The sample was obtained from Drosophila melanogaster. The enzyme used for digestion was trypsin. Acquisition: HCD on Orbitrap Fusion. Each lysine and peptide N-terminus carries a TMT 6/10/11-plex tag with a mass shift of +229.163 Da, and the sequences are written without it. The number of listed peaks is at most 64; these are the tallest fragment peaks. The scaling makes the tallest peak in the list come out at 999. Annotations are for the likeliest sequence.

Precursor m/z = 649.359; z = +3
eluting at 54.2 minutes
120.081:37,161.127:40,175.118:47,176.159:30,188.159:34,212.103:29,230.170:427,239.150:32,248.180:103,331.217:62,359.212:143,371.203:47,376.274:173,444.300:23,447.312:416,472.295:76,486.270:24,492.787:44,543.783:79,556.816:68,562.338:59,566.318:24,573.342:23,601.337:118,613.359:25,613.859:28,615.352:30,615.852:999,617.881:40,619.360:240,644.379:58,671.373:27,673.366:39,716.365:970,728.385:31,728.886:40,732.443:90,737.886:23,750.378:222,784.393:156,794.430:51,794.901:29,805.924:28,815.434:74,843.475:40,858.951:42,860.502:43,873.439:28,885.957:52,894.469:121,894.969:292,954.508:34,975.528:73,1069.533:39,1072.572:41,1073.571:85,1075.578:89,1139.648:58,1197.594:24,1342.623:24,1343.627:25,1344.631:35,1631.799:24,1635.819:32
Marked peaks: 376.274 y1 | 447.312 y2 | 562.338 y3 | 619.360 y4 | 732.443 y5 | 860.502 y6 | 975.528 y7 | 566.318 y8 2+ | 615.852 y9 2+ | 673.366 y10 2+ | 737.886 y11 2+ | 794.430 y12 2+ | 359.212 b1 | 472.295 b2 | 601.337 b3 | 716.365 b4 | 815.434 b5 | 486.270 b6 2+ | 543.783 b7 2+ | 750.378 b11 2+ | 843.475 y6-NH3 | 728.886 y11-H2O 2+ | 954.508 b6-NH3 | 1069.533 b7-NH3 | 1197.594 b8-NH3 | 331.217 a1 | 444.300 a2 | 573.342 a3 | 371.203 int DVR | 230.170 cleaved tag
Peptide matches:
1) ELEDVRDQLGDAK	0.99
Elemental formula: C77[13C]8H142N20[15N]2O29
Theoretical neutral mass: 1945.0522 Da
Bond coverage: 12 of 12
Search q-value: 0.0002
Organism: Drosophila melanogaster
Observed mass: 1945.055 Da
Order taken from the database: none